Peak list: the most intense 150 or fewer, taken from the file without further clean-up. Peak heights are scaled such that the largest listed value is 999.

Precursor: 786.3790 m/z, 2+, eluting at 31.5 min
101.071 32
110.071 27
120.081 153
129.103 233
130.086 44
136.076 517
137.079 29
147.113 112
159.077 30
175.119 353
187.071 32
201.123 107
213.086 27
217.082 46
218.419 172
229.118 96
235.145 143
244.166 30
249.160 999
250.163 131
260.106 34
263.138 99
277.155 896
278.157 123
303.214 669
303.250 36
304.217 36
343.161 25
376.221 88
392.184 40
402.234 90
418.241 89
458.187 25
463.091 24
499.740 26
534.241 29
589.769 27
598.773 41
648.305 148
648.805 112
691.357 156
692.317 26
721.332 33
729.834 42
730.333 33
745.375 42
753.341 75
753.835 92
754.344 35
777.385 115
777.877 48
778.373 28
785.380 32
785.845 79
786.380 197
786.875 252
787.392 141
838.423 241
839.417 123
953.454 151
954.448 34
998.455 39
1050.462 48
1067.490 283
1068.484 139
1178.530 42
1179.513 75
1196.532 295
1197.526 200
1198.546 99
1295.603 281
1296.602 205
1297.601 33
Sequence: IYVENDFSWDKR (99%)
Calculated mass: 1570.7416 Da
Error: +1.2 ppm
Species: Homo sapiens
Neutral mass: 1570.743 Da
Assignments:
120.08 immonium F
136.08 immonium Y
137.08 immonium Y isotope
175.12 y1
201.12 internal VE-CO
229.12 internal VE
235.15 internal YV-CO
249.16 a2
250.16 a2 isotope
263.14 internal YV
277.16 b2
278.16 b2 isotope
303.21 y2
304.22 y2 isotope
343.16 internal VEN
376.22 b3
392.18 internal YVE
418.24 y3
458.19 internal VEND
589.77 y9-H2O 2+
598.77 y9 2+
648.31 y10 2+
648.81 y10 2+ isotope
691.36 y5
729.83 y11 2+
730.33 y11 2+ isotope
786.38 p 2+
786.88 p 2+ isotope
838.42 y6
953.45 y7
1050.46 y8-NH3
1067.49 y8
1178.53 y9-H2O
1179.51 y9-NH3
1196.53 y9
1197.53 y9 isotope
1295.60 y10
1296.60 y10 isotope
1297.60 y10 2nd isotope

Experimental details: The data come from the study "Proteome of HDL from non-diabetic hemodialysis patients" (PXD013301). Source organism: Homo sapiens. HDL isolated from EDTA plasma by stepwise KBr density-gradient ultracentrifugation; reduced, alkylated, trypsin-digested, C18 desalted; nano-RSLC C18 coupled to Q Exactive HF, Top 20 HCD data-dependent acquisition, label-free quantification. The sample: material: HDL from plasma; clinical group: healthy control (potential kidney donor). Digestion protease: trypsin.